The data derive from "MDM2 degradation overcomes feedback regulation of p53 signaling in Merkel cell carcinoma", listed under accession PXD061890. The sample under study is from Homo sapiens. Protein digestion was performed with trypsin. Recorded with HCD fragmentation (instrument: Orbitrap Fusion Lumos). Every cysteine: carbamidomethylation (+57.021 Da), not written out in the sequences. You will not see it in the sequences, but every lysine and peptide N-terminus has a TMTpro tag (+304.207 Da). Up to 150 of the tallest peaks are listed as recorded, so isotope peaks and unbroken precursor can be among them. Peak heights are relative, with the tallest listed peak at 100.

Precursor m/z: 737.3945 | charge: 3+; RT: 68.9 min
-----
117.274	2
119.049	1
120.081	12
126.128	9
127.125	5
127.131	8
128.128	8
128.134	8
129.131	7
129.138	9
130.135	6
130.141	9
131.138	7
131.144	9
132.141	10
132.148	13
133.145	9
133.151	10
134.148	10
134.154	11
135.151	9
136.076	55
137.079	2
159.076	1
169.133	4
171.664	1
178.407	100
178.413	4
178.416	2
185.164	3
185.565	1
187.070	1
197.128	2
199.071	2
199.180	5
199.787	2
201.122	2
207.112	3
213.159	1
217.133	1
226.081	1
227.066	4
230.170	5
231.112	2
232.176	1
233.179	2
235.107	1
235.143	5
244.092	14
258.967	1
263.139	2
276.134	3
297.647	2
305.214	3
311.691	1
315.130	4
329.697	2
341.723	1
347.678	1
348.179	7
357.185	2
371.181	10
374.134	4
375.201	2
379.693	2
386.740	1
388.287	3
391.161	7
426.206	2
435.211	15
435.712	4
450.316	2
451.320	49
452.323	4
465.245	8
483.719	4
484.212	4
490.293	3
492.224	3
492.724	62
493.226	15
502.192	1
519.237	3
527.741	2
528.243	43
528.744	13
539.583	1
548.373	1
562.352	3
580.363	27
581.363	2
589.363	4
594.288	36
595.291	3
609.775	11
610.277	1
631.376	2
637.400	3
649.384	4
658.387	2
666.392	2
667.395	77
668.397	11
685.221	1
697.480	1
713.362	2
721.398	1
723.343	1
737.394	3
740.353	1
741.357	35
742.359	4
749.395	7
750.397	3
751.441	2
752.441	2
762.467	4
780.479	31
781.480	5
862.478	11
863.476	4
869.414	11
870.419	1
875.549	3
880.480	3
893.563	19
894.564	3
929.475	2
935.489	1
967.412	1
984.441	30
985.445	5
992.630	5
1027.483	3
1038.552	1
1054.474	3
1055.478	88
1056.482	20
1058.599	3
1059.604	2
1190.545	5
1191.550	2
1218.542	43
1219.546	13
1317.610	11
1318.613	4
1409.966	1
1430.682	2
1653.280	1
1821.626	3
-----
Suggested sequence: CEFQDAYVLLSEK, confident, 99%
Elemental formula: C87[13C]14H158N18[15N]4O30S; Calculated mass: 2209.1586 Da; Precursor error: +1.4 ppm; Explained intensity: 66%; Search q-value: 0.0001; Source protein: 60 kDa heat shock protein, mitochondrial (HSPD1, P10809); Measured neutral mass: 2209.162 Da; Residues the ladder does not order: none
Peak labels: immonium F 120.081; reporter 126.128; reporter 127.125; reporter 127.131; reporter 128.128; reporter 128.134; reporter 129.131; reporter 129.138; reporter 130.135; reporter 130.141; reporter 131.138; reporter 131.144; reporter 132.141; reporter 132.148; reporter 133.145; reporter 133.151; reporter 134.148; reporter 134.154; reporter 135.151; immonium Y 136.076; immonium Y isotope 137.079; int DA-CO 159.076; int VL-CO 185.164; int DA 187.070; int LS 201.122; int AY-CO 207.112; int VL 213.159; int AY 235.107; int YV-CO 235.143; int QD 244.092; int YV 263.139; int FQ 276.134; whole tag 305.214; int QDA 315.130; int FQD 391.161; y1 451.320; y1 isotope 452.323; b1 465.245; y2-H2O 562.352; y2 580.363; y2 isotope 581.363; b2 594.288; b2 isotope 595.291; y3-H2O 649.384; y3 667.395; y3 isotope 668.397; a3 713.362; b3-H2O 723.343; p^3 737.394; b3 741.357; b3 isotope 742.359; y4-H2O 762.467; y4 780.479; y4 isotope 781.480; b4 869.414; b4 isotope 870.419; y5-H2O 875.549; y5 893.563; y5 isotope 894.564; b5-NH3 967.412; b5 984.441; b5 isotope 985.445; y6 992.630; a6 1027.483; b6 1055.478; b6 isotope 1056.482; a7 1190.545; a7 isotope 1191.550; b7 1218.542; b7 isotope 1219.546; b8 1317.610; b8 isotope 1318.613; b9 1430.682